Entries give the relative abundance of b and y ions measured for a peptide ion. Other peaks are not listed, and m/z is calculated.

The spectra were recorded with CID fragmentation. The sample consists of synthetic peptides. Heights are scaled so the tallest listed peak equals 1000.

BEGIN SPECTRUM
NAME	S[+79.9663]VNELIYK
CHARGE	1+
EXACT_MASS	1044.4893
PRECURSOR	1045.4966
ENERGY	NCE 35
878.50	1000 y7
779.43	810 y6
536.34	590 y4
423.26	390 y3
665.39	320 y5
623.24	210 b5
736.33	180 b6
310.18	150 y2
899.39	100 b7
510.16	90 b4
END SPECTRUM

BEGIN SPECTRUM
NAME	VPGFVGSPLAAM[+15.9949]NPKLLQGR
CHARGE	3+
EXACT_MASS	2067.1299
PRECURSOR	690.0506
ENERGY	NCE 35
925.51	1000 b10
834.47	446 y16(2+)
936.51	289 y18(2+)
996.55	253 b11
784.93	229 y15(2+)
1143.63	205 y10
664.38	181 y12(2+)
741.89	181 b15(2+)
401.22	169 b4
473.28	169 y4
536.80	169 y9(2+)
572.32	169 y10(2+)
712.91	169 y13(2+)
854.48	169 b9
586.37	157 y5
500.29	145 b5
607.84	120 y11(2+)
644.34	120 b7
756.42	120 y14(2+)
798.43	120 b16(2+)
360.20	96 y3
908.00	96 y17(2+)
557.31	84 b6
811.51	84 y7
741.39	72 b8
985.04	72 y19(2+)
357.73	60 y6(2+)
232.14	48 y2
714.46	48 y6
1072.59	48 y9
406.26	36 y7(2+)
919.01	36 b18(2+)
947.52	24 b19(2+)
1214.67	24 y11
197.13	12 b2
END SPECTRUM

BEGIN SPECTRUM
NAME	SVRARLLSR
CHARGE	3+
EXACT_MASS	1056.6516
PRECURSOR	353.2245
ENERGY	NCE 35
342.22	1000 b6(2+)
343.21	829 b3
285.68	628 b5(2+)
358.23	400 y6(2+)
488.32	400 y4
375.24	371 y3
262.15	343 y2
442.28	286 b8(2+)
398.76	229 b7(2+)
175.12	171 y1
187.11	114 b2
322.71	114 y5(2+)
414.25	57 b4
436.28	57 y7(2+)
244.66	29 y4(2+)
END SPECTRUM

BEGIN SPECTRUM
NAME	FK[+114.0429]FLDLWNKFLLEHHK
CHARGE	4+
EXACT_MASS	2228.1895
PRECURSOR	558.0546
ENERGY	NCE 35
488.94	1000 y11(3+)
727.39	530 b10(2+)
765.39	400 b5
783.93	290 b11(2+)
614.00	250 y14(3+)
676.37	220 y10(2+)
583.33	170 y9(2+)
790.42	150 y12(2+)
663.36	110 y5
878.48	110 b6
390.21	90 b2
451.25	80 y10(3+)
550.27	80 y4
694.71	80 y15(3+)
421.23	70 y3
532.78	70 b7(2+)
537.28	70 b3
649.35	60 b14(3+)
527.28	50 y12(3+)
650.37	50 b4
732.91	50 y11(2+)
275.64	40 y4(2+)
383.20	40 b5(2+)
439.74	40 b6(2+)
776.44	40 y6
284.17	30 y2
462.26	30 y7(2+)
526.31	30 y8(2+)
653.85	30 b9(2+)
840.47	30 b12(2+)
973.52	30 b14(2+)
332.18	20 y5(2+)
388.72	20 y6(2+)
564.98	20 y13(3+)
589.80	20 b8(2+)
603.66	20 b13(3+)
846.96	20 y13(2+)
904.99	20 b13(2+)
920.50	20 y14(2+)
923.51	20 y7
1064.56	20 b7
211.12	10 y3(2+)
485.26	10 b10(3+)
522.95	10 b11(3+)
1178.60	10 b8
END SPECTRUM

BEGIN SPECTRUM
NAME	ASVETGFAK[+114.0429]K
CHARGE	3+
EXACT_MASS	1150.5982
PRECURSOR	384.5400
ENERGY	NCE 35
497.27	1000 y8(2+)
540.79	220 y9(2+)
447.74	190 y7(2+)
460.29	150 y3
488.24	150 b5
159.08	130 b2
304.18	70 y4(2+)
545.26	60 b6
332.69	50 y5(2+)
765.43	50 y6
607.36	40 y4
230.65	30 y3(2+)
147.11	20 y1
389.25	20 y2
664.38	20 y5
503.25	10 b9(2+)
END SPECTRUM

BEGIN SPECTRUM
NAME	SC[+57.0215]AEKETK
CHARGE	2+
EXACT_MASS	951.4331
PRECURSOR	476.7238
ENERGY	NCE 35
705.38	1000 y6
248.07	530 b2
505.30	130 y4
806.33	120 b7
634.34	90 y5
448.15	80 b4
319.11	60 b3
433.21	60 y7(2+)
576.24	50 b5
147.11	30 y1
353.15	30 b6(2+)
377.20	20 y3
END SPECTRUM

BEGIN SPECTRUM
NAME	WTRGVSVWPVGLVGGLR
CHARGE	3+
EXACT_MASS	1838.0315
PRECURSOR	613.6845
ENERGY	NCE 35
434.27	1000 y9(2+)
584.82	480 b10(2+)
719.40	410 b13(2+)
867.54	410 y9
972.51	360 b8
402.25	340 y4
671.42	340 y7
501.26	200 b4
535.28	200 b9(2+)
486.76	190 b8(2+)
527.31	190 y10(2+)
747.91	180 b14(2+)
669.90	170 y13(2+)
786.43	150 b7
770.49	100 y8
345.22	90 y3
600.33	40 b5
776.46	40 y15(2+)
576.85	30 y11(2+)
832.97	30 b16(2+)
288.20	20 y2
687.36	20 b6
393.72	10 b7(2+)
1053.62	10 y10
END SPECTRUM

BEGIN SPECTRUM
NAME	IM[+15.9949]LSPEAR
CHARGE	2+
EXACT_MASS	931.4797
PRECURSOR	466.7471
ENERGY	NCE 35
672.37	1000 y6
261.13	420 b2
559.28	380 y5
246.16	200 y2
374.21	170 b3
410.21	170 y7(2+)
687.34	80 b6
819.40	80 y7
472.25	60 y4
375.20	30 y3
175.12	20 y1
461.24	10 b4
END SPECTRUM

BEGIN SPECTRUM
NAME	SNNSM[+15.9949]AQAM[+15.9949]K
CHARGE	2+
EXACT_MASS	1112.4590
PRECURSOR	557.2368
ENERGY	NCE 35
365.19	1000 y3
798.35	933 y7
912.39	733 y8
493.24	667 y4
711.32	500 y6
202.08	400 b2
456.70	400 y8(2+)
294.15	333 y2
749.29	333 b7
967.36	300 b9
550.19	233 b5
564.28	233 y5
403.16	167 b4
513.72	167 y9(2+)
621.23	133 b6
820.33	133 b8
316.13	100 b3
399.68	33 y7(2+)
END SPECTRUM

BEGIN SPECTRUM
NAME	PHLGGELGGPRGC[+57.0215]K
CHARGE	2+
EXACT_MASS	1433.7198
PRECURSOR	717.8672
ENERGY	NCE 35
1200.62	1000 y12
1087.53	890 y11
669.34	810 y13(2+)
674.34	740 y6
235.12	560 b2
600.81	480 y12(2+)
844.45	360 y8
644.81	340 b13(2+)
731.36	270 y7
704.37	240 b7
591.29	220 b6
1030.51	180 y10
348.20	110 b3
761.39	110 b8
617.32	100 y5
973.49	90 y9
1071.57	90 b11
818.42	80 b9
405.22	60 b4
462.25	60 b5
564.80	40 b12(2+)
352.69	30 b7(2+)
364.16	30 y3
515.76	30 y10(2+)
307.14	20 y2
422.73	20 y8(2+)
458.24	20 b10(2+)
536.29	20 b11(2+)
544.27	20 y11(2+)
1288.62	20 b13
381.20	10 b8(2+)
409.71	10 b9(2+)
520.27	10 y4
1337.67	10 y13
END SPECTRUM

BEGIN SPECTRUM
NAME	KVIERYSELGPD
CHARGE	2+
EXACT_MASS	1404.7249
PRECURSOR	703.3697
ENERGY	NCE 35
1118.62	1000 b9
1175.64	800 b10
636.85	790 b11(2+)
1005.54	680 b8
1178.57	680 y10
231.10	440 y2
559.81	430 b9(2+)
288.12	370 y3
1277.64	340 y11
588.32	250 b10(2+)
1065.48	250 y9
936.44	240 y8
876.49	210 b7
626.40	170 b5
401.20	160 y4
789.46	140 b6
639.32	80 y11(2+)
530.25	70 y5
589.79	60 y10(2+)
617.28	60 y6
780.34	60 y7
341.25	50 b3
470.30	50 b4
503.27	50 b8(2+)
228.17	40 b2
438.75	20 b7(2+)
533.25	20 y9(2+)
END SPECTRUM

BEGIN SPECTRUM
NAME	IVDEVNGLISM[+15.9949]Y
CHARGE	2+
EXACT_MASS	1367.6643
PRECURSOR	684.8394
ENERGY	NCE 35
953.53	1000 b9
416.15	790 y3
529.23	620 y4
840.45	520 b8
813.38	390 y7
556.30	280 b5
670.34	260 b6
457.23	240 b4
699.34	180 y6
1187.60	160 b11
329.12	150 y2
1040.56	80 b10
642.32	70 y5
727.36	70 b7
1041.49	70 y9
912.45	60 y8
328.19	40 b3
1156.52	20 y10
213.16	10 b2
END SPECTRUM

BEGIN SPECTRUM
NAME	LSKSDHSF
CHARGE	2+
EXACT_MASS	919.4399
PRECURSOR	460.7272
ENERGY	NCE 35
378.19	1000 b7(2+)
360.67	780 y6(2+)
404.19	615 y7(2+)
668.34	539 b6
253.12	461 y2
592.24	417 y5
720.33	417 y6
201.12	209 b2
416.25	209 b4
807.36	198 y7
166.09	176 y1
334.67	165 b6(2+)
390.18	165 y3
755.37	143 b7
329.22	121 b3
531.28	110 b5
505.20	55 y4
END SPECTRUM